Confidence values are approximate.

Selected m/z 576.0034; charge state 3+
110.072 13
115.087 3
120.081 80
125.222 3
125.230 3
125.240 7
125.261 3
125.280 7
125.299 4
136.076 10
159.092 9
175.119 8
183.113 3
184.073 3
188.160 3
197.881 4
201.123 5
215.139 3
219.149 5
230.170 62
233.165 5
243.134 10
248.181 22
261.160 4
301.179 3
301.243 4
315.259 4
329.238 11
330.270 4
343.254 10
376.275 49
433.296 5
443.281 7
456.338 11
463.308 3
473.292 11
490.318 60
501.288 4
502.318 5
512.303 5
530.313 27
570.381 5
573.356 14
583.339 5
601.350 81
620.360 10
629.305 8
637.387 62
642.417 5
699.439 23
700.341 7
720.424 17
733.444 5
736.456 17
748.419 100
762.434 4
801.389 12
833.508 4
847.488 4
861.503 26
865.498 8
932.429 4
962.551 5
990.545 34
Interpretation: [TMT6plex]-VNSAFLEVFNK[TMT6plex] (0.99)
Elemental formula: C75[13C]8H130N16[15N]2O21; Bond coverage: 10 of 10; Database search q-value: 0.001; Measured neutral mass: 1724.988 Da
Matched peaks:
110.072 13 none
115.087 3 none
120.081 80 immonium F
125.222 3 none
125.230 3 none
125.240 7 none
125.261 3 none
125.280 7 none
125.299 4 none
136.076 10 none
159.092 9 none
175.119 8 none
183.113 3 none
184.073 3 none
188.160 3 none
197.881 4 none
201.123 5 none
215.139 3 internal LE-CO
219.149 5 none
230.170 62 cleaved tag
233.165 5 internal FL-CO
243.134 10 internal LE
248.181 22 none
261.160 4 internal FL
301.179 3 none
301.243 4 a1
315.259 4 none
329.238 11 b1
330.270 4 none
343.254 10 none
376.275 49 y1
433.296 5 none
443.281 7 b2
456.338 11 none
463.308 3 none
473.292 11 y2-NH3
490.318 60 y2
501.288 4 none
502.318 5 a3
512.303 5 b3-H2O
530.313 27 b3
570.381 5 none
573.356 14 a4
583.339 5 b4-H2O
601.350 81 b4
620.360 10 y3-NH3
629.305 8 none
637.387 62 y3
642.417 5 none
699.439 23 none
700.341 7 none
720.424 17 a5
733.444 5 none
736.456 17 y4
748.419 100 b5
762.434 4 none
801.389 12 none
833.508 4 a6
847.488 4 y5-H2O
861.503 26 b6
865.498 8 y5
932.429 4 none
962.551 5 a7
990.545 34 b7
Looks chimeric with: [TMT6plex]-LLWGPMTAYQYR (3+), giving 175.119 is y1; 456.338 is b2; 629.305 is y4; 642.417 is b3; 699.439 is b4; 700.341 is y5; 801.389 is y6; 932.429 is y7

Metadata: The sample derives from Gadus morhua. Liver lysed in urea, trypsin digested, TMT 10-plex labelled, high-pH reversed-phase fractionated into 8 fractions, 2-hour nano-LC gradient, Q Exactive HF. Conditions of this sample: material: liver. Digestion: trypsin. Fragmentation: HCD.